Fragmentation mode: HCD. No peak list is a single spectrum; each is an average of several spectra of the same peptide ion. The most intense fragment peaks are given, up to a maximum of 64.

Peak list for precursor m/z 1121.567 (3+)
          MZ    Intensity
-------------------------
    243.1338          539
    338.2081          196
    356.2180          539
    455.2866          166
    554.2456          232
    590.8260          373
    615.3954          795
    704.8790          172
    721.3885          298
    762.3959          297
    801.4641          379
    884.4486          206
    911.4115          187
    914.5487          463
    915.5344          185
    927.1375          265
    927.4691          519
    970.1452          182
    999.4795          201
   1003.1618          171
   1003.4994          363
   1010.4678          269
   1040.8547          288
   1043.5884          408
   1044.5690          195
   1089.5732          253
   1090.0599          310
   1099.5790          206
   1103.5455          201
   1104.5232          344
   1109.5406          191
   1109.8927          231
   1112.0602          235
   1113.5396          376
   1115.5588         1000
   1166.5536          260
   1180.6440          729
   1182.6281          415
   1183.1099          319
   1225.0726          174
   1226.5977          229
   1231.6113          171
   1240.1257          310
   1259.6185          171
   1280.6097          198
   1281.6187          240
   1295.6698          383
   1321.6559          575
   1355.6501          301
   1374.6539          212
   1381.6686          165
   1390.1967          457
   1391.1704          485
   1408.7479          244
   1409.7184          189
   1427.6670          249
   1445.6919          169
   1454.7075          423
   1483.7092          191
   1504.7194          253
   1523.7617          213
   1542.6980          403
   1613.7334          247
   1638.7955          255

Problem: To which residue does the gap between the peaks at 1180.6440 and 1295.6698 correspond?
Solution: Spacing 115.0258 -> aspartate (D), residue mass 115.0269.

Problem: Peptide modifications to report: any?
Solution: No, none to report.

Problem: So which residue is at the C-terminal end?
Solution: The residue is arginine (R).

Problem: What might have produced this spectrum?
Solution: EILVEHYDNIEQKIDDIDHEIADLQAKR
Probability: 0.99
Next best: none close

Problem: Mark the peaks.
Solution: 615.3954: y_5+ | 801.4641: y_7+ | 914.5487: y_8+ | 1043.5884: y_9+ | 1180.6440: y_10+ | 590.8260: y_10++ | 1295.6698: y_11+ | 1408.7479: y_12+ | 704.8790: y_12++ | 762.3959: y_13++ | 1638.7955: y_14+ | 1240.1257: y_21++ | 1321.6559: y_22++ | 1390.1967: y_23++ | 1454.7075: y_24++ | 1003.1618: y_25+++ | 1040.8547: y_26+++ | 243.1338: b_2+ | 356.2180: b_3+ | 455.2866: b_4+ | 721.3885: b_6+ | 884.4486: b_7+ | 999.4795: b_8+ | 1226.5977: b_10+ | 1355.6501: b_11+ | 1483.7092: b_12+ | 1225.0726: b_20++ | 1281.6187: b_21++ | 1374.6539: b_23++ | 1231.6113: y_21-NH3++ | 1381.6686: y_23-NH3++ | 1445.6919: y_24-H2O++ | 338.2081: b_3-H2O+ | 1115.5588: precursor-H2O+++ | 1003.4994: y_25+++ isotope